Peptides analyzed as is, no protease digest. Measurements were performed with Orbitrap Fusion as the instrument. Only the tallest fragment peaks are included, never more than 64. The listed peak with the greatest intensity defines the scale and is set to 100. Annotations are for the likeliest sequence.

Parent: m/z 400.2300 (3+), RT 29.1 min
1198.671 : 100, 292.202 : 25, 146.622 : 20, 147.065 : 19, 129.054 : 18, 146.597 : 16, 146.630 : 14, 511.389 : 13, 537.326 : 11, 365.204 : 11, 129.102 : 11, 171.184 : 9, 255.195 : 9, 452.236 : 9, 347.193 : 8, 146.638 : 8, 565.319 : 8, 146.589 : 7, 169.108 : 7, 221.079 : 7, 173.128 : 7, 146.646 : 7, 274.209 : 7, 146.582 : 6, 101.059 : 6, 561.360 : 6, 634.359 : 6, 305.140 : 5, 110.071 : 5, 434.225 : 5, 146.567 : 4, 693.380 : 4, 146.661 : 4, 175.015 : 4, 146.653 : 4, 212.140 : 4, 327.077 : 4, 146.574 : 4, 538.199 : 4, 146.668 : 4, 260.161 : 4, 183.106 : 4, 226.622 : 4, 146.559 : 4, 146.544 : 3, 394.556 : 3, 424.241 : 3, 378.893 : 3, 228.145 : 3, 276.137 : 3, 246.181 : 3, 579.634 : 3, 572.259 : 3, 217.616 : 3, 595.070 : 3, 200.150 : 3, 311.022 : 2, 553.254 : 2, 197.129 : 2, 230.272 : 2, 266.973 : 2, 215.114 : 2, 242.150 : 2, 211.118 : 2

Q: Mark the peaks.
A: 110.071 is immonium H | 183.106 is b3(2+) | 200.150 is a2 | 211.118 is b2-NH3 | 217.616 is b4-H2O(2+) | 226.622 is b4(2+) | 228.145 is b2 | 246.181 is y2 | 347.193 is b6(2+) | 365.204 is b3 | 378.893 is p-CH4SO(3+) | 394.556 is p-NH3(3+) | 424.241 is a4 | 434.225 is b4-H2O | 452.236 is b4 | 537.326 is a5 | 565.319 is b5 | 634.359 is y5 | 693.380 is b6 | 1198.671 is p

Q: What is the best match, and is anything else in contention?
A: RAHSIQIM(+15.99)KV
Match probability: 99%

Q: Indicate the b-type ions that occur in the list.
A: b2, b3, b4, b5 and b6.

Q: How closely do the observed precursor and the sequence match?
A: Computed m/z 400.2290, giving +2.5 ppm error.

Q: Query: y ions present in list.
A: y2 and y5.

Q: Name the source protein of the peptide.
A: Large ribosomal subunit protein eL20 (RPL18A, Q02543), residues 120 to 129.